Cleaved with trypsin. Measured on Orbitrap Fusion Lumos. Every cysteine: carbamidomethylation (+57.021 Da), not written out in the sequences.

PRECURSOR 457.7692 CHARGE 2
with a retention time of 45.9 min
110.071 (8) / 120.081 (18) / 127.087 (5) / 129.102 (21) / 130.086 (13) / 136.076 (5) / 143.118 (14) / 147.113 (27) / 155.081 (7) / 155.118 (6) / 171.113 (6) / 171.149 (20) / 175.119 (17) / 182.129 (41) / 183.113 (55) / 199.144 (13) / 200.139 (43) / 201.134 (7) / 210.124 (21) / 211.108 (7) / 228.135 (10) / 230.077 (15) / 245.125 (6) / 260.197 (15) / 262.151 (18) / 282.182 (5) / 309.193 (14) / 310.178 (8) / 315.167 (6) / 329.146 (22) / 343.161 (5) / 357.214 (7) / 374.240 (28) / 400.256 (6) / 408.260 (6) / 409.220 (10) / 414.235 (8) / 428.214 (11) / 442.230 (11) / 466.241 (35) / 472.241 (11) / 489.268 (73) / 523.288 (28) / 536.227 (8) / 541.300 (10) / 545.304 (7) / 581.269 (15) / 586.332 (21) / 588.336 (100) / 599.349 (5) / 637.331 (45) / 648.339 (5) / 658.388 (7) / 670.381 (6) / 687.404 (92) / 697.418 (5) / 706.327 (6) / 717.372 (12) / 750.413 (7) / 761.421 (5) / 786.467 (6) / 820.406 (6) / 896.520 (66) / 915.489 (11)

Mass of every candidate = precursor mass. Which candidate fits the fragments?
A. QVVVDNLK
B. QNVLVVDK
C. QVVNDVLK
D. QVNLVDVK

A - QVVVDNLK. Looking at matched b and y ions, we get 9 for A, 2 for B, 6 for C and 4 for D.

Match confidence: secure, 99%
Interpreted peaks: y1-H2O (129.102); y1-NH3 (130.086); y1 (147.113); VV-CO internal (171.149); VV internal (199.144); a2 (200.139); b2-H2O (210.124); b2-NH3 (211.108); b2 (228.135); DN internal (230.077); y2 (260.197); b3-H2O (309.193); b3-NH3 (310.178); VDN internal (329.146); DNL internal (343.161); y3-NH3 (357.214); y3 (374.240); b4-H2O (408.260); VVDN internal (428.214); VDNL internal (442.230); y4-NH3 (472.241); y4 (489.268); b5-H2O (523.288); b5 (541.300); y5 (588.336); b6-H2O (637.331); y6-NH3 (670.381); y6 (687.404); b7-H2O (750.413); y7 (786.467)